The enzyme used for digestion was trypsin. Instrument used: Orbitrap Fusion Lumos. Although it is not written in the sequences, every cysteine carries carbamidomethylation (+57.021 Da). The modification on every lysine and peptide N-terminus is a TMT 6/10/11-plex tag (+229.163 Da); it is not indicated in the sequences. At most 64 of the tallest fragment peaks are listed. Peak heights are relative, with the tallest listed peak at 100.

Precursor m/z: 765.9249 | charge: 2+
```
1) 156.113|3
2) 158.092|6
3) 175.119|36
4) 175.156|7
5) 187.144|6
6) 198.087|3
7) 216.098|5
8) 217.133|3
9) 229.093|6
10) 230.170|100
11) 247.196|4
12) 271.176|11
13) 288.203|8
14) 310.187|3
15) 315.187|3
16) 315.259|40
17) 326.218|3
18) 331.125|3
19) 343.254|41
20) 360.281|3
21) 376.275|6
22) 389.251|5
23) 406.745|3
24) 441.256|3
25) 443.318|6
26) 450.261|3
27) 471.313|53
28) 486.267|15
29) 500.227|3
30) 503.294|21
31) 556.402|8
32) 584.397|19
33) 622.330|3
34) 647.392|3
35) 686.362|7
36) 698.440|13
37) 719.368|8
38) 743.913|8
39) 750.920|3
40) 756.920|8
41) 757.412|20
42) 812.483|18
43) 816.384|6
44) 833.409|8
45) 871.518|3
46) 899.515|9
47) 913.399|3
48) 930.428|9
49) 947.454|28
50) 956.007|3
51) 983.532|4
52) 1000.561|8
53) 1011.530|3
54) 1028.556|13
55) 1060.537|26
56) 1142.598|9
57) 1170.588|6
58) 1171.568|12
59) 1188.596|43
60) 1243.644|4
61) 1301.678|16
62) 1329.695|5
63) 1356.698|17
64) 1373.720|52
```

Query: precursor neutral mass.
Taking the proton mass 1.00728 off the m/z and then multiplying by 2 gives 1529.835 Da.

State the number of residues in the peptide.
It has 11 residues.

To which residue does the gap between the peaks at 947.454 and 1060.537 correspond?
The distance between the peaks is 113.083, which fits the residue mass of leucine or isoleucine (L/I), 113.084.

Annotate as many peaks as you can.
cleaved tag 230.170; b2+ 471.313; y10+ 1188.596; b1+ 343.254; a1+ 315.259; y1+ 175.119; y8+ 947.454; y9+ 1060.537; y4+ 503.294; precursor-NH3++ 757.412; b3+ 584.397; b5+ 812.483; y4-NH3+ 486.267; b7+ 1028.556; b4+ 698.440; y10-NH3+ 1171.568; y2-NH3+ 271.176; b8+ 1142.598; y8-NH3+ 930.428; b6+ 899.515; a7+ 1000.561; y6+ 719.368; y2+ 288.203; y7+ 833.409; a3+ 556.402; precursor-H2O++ 756.920; a2+ 443.318; y7-NH3+ 816.384; y10-H2O+ 1170.588; y1-NH3+ 158.092; internal NN 229.093; internal NT 216.098; y3+ 389.251; b9+ 1243.644; b7-NH3+ 1011.530; a6+ 871.518; internal NT-H2O 198.087; internal NSE 331.125

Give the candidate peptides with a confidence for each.
1. IQINNSENTLR: 99%

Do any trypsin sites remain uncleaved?
No, none.